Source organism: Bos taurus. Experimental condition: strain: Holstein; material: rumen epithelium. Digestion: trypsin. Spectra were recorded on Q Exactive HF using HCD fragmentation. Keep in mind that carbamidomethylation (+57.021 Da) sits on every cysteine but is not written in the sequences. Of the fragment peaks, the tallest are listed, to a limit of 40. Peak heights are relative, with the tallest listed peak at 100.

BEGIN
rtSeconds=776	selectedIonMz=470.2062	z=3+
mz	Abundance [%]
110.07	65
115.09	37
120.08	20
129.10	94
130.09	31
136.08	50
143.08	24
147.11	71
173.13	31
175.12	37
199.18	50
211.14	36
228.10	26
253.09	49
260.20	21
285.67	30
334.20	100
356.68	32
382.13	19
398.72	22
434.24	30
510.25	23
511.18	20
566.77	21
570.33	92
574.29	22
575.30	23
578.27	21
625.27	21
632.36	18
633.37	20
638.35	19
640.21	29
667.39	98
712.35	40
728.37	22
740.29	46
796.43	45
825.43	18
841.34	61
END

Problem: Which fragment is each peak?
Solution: 110.07 = imm. H | 120.08 = imm. F | 129.10 = y1-H2O+ | 130.09 = y1-NH3+ | 147.11 = y1+ | 253.09 = b2+ | 382.13 = b3+ | 510.25 = y4+ | 511.18 = b4+ | 638.35 = y5+ | 640.21 = b5+

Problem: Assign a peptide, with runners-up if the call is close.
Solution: N(deam)HEEEMKEFSK - confident, 98%

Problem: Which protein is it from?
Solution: IF rod domain-containing protein (KRT13, A0A3Q1LJB2), residues 238 to 248.

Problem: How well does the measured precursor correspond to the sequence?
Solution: Since the calculated m/z is 470.2065, the error works out to -0.6 ppm.

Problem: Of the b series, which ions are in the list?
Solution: b2, b3, b4 and b5.